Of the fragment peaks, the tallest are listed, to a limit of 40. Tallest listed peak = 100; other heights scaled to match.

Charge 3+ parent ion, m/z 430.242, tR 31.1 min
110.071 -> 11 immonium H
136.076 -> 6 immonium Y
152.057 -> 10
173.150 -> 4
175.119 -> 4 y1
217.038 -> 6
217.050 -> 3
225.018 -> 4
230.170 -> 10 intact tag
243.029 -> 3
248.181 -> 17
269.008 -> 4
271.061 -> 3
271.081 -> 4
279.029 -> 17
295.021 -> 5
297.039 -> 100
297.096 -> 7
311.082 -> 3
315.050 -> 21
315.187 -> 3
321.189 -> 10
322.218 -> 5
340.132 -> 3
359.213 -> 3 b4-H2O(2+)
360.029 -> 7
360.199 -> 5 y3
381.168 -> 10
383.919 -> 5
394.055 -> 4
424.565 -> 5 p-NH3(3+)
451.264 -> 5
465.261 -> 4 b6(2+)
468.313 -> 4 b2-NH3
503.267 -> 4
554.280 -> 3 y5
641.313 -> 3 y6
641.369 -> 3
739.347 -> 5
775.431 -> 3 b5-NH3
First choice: (+229.16)-RVYSGHQGR
Reliability: 75%
Not ruled out: other - 25%
Measured neutral mass: 1287.704 Da

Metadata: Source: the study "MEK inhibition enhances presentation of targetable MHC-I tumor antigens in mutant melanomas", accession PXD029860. Organism: Homo sapiens. Sample details: strain: SK-MEL-28; material: melanoma cells. Digestion was done with trypsin. Data were collected with HCD fragmentation on Orbitrap Exploris 480.